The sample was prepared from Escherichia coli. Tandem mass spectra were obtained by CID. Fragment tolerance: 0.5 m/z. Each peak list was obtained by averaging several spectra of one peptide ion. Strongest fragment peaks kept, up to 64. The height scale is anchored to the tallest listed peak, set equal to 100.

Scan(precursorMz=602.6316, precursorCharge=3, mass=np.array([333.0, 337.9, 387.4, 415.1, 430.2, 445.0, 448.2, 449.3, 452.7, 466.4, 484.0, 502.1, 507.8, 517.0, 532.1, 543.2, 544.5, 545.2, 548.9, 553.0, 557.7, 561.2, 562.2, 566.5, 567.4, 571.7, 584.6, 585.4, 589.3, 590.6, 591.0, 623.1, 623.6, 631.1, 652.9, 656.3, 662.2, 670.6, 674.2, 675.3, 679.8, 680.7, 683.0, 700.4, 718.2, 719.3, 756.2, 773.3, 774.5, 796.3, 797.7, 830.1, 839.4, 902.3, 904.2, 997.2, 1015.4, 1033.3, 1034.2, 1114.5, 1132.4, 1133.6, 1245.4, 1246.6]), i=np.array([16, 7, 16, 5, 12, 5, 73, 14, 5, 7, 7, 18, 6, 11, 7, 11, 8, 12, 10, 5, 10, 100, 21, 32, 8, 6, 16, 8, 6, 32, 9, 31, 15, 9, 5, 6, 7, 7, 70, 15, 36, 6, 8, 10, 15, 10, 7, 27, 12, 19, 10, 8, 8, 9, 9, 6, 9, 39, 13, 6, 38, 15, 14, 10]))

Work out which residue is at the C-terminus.
Lysine, i.e. K.

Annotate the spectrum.
mz,ion
333.0,y3
448.2,y4
561.2,y5
674.2,y6
773.3,y7
902.3,y8
545.2,y9++
652.9,y11++
796.3,y14++
502.1,b5
589.3,b6
718.2,b7
904.2,b8
452.7,b8++
1033.3,b9
517.0,b9++
1132.4,b10
566.5,b10++
1245.4,b11
623.1,b11++
679.8,b12++
543.2,y5-H2O
656.3,y6-H2O
557.7,b10-H2O++
449.3,y4 isotope
562.2,y5 isotope
675.3,y6 isotope
1034.2,b9 isotope
1133.6,b10 isotope
1246.6,b11 isotope

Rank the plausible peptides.
1. LTTDASEWEVLLDGEK [confident]

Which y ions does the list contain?
y3, y4, y5, y6, y7, y8, y9, y11 and y14.

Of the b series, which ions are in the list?
b5, b6, b7, b8, b9, b10, b11 and b12.

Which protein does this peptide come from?
UDP-N-acetylmuramate--L-alanyl-gamma-D-glutamyl-meso-2,6-diaminoheptandioate ligase (mpl, P37773), residues 252 to 267.

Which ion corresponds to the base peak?
mz=561.2; ion=y5; description=the last 5 residues (LDGEK), charge 1+